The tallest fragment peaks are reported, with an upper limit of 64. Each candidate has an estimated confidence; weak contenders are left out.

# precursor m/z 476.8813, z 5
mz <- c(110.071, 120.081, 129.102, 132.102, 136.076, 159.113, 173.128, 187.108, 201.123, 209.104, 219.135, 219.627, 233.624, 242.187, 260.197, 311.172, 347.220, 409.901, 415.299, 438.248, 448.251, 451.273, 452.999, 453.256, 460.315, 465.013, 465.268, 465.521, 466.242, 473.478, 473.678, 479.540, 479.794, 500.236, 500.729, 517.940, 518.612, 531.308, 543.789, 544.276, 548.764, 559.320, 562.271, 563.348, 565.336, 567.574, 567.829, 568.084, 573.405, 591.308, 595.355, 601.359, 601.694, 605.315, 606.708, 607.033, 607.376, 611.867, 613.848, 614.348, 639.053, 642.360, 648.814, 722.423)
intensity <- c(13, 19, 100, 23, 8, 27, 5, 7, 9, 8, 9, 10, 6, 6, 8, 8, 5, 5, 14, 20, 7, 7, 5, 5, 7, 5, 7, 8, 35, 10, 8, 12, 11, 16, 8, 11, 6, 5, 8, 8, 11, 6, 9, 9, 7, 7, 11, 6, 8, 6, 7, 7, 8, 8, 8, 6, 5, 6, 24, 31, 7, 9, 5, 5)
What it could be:
#1 [+42.0106]-SKAHPPELKKFMDKKLSLKL (probable)
Monoisotopic mass: 2379.3712 Da
Mass error: -0.5 ppm
Bond coverage: 8 of 19
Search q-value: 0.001
Taxon: Homo sapiens
Residues the ladder does not order: S1-H4, P6-K10, F11-D13, S17-L18
Peaks accounted for:
y1 132.102
y2 260.197
y4 460.315
y5 573.405
y7^2+ 415.299
y10^2+ 611.867
y15^3+ 606.708
y16^3+ 639.053
b4 466.242
b4^2+ 233.624
b13^3+ 517.940
y2-H2O 242.187
b3-H2O 311.172
a4 438.248
parent-NH3^5+ 473.478
PPELK internal 565.336
imm H 110.071
imm F 120.081
parent-NH3^5+ isotope 473.678

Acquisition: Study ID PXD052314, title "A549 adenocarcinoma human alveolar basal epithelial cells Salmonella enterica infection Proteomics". Species listed for the study: Escherichia coli and Homo sapiens. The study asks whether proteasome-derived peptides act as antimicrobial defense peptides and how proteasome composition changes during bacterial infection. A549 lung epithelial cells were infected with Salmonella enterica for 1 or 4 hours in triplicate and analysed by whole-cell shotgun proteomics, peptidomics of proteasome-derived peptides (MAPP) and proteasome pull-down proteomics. Recorded for this sample: strain: A549; material: cells. No protease was used to prepare these peptides. Acquired on Orbitrap Exploris 480 with HCD.